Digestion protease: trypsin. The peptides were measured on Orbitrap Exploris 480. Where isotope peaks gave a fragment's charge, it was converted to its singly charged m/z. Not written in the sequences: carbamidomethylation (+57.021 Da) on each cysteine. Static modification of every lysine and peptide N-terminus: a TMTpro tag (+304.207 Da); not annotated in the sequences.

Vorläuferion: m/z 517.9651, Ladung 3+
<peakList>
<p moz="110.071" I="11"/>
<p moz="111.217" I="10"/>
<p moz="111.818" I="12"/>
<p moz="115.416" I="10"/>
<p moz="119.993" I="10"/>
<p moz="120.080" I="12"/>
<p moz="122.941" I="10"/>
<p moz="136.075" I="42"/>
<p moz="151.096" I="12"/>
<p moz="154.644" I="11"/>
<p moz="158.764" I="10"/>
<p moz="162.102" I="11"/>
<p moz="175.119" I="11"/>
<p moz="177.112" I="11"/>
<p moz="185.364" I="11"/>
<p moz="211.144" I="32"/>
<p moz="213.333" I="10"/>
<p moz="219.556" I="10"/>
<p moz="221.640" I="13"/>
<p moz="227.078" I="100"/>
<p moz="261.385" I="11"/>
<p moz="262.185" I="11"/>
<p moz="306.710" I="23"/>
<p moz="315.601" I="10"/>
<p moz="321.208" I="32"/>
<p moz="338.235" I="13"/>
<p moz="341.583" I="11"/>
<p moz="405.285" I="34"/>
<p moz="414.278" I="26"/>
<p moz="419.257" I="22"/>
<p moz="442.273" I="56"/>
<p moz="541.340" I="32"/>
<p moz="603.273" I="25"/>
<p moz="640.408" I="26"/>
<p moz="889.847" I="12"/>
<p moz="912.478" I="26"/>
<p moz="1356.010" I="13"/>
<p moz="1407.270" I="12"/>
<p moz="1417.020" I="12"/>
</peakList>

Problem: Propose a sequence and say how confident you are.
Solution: {"HVVPIVPDESR": 0.98}

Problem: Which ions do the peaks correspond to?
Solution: {"175.119": "y1", "603.273": "y5", "912.478": "y8", "442.273": "b1", "221.640": "b1++", "541.340": "b2", "640.408": "b3", "414.278": "a1", "110.071": "imm. H"}

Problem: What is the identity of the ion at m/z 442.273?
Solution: That's b1 at m/z 442.273, in other words the first residue (H), charge 1+.